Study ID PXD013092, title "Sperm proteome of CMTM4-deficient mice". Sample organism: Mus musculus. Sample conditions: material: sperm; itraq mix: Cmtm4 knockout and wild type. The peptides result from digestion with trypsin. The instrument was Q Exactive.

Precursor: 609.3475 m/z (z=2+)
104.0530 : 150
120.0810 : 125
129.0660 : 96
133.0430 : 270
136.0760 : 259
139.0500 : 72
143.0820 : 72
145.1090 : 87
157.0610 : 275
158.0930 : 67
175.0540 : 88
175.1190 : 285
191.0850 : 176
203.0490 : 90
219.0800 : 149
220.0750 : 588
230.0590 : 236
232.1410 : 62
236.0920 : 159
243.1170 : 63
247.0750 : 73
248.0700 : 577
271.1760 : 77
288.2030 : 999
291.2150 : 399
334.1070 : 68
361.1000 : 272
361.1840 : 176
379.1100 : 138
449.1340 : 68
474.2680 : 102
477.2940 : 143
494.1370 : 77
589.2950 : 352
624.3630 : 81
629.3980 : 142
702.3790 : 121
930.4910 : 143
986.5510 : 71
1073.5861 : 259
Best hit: [iTRAQ4plex]-SELDLLDIR
Match probability: 50%
Competing matches: [iTRAQ4plex]-SEIDLLDIR, probability 50%
Labelled peaks for the leading candidate: 175.1190 (y1), 288.2030 (y2), 629.3980 (y5), 986.5510 (y8), 232.1410 (b1), 361.1840 (b2), 474.2680 (b3), 589.2950 (b4), 702.3790 (b5), 930.4910 (b7), 158.0930 (y1-NH3), 271.1760 (y2-NH3), 145.1090 (intact tag)